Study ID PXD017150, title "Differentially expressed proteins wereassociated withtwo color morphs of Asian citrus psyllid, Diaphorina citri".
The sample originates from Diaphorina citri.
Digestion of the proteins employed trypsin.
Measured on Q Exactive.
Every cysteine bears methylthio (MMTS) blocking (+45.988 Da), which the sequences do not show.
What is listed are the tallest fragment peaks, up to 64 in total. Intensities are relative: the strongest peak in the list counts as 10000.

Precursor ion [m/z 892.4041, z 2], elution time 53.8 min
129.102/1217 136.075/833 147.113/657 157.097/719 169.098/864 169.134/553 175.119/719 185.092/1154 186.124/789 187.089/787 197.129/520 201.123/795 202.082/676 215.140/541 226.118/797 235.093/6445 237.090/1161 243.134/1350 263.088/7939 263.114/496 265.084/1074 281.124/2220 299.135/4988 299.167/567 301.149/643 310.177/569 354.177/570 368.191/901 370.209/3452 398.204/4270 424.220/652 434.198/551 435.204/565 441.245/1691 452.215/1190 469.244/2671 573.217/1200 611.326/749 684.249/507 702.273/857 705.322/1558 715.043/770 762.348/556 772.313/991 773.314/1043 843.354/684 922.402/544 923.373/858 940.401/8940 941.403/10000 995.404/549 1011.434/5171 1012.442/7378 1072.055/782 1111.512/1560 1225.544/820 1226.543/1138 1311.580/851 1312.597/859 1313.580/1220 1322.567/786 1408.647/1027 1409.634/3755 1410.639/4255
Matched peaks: {"y1-H2O+": 129.102, "imm(Y)": 136.075, "y1+": 147.113, "a2+": 235.093, "b2+": 263.088, "internal PSN-H2O": 281.124, "internal PSN": 299.135, "internal SNV": 301.149, "y2+": 310.177, "internal PAAQ": 368.191, "internal PSNV": 398.204, "internal PSNVA": 469.244, "y4+": 573.217, "y5-NH3+": 684.249, "y6+": 772.313, "y7+": 843.354, "y8-NH3+": 923.373, "y8+": 940.401, "y8+ 13C": 941.403, "y9+": 1011.434, "y12+": 1311.580, "y13+": 1408.647}
Likeliest peptide: CLLPSNVAPAAQNCYK [99%]
Formula: C75H122N20O22S4 | Share of listed intensity explained: 55% | Source protein: Triosephosphate isomerase (LOC103511512, A0A1S4EEH3) | Location: 52-67 | Order taken from the database: C1-L2, S5-V7, A11-Q12, N13-C14